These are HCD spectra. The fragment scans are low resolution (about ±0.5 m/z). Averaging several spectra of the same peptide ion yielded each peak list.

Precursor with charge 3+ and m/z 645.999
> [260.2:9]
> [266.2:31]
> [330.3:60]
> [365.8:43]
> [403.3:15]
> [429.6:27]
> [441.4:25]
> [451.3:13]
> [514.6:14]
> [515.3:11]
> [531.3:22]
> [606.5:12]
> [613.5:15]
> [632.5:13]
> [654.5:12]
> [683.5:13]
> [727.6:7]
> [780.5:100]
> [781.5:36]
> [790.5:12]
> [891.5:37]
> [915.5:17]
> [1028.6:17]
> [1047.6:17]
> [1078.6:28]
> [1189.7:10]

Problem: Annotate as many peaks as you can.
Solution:
- y3, 441.4
- y5, 683.5
- y6, 780.5
- y9, 1078.6
- b2, 266.2
- b3, 403.3
- b4, 531.3
- b5²⁺, 330.3
- b6²⁺, 365.8
- b8, 915.5
- b9, 1028.6
- b9²⁺, 514.6
- y10-NH3, 1189.7
- y6 13C, 781.5

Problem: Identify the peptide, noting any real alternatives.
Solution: HQHQQAQGLQPELFFK 99%

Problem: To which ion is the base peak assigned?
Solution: Ion: y6. m/z: 780.5. Corresponds to the last 6 residues (PELFFK), charge 1+.

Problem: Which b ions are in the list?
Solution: b2, b3, b4, b5, b6, b8 and b9.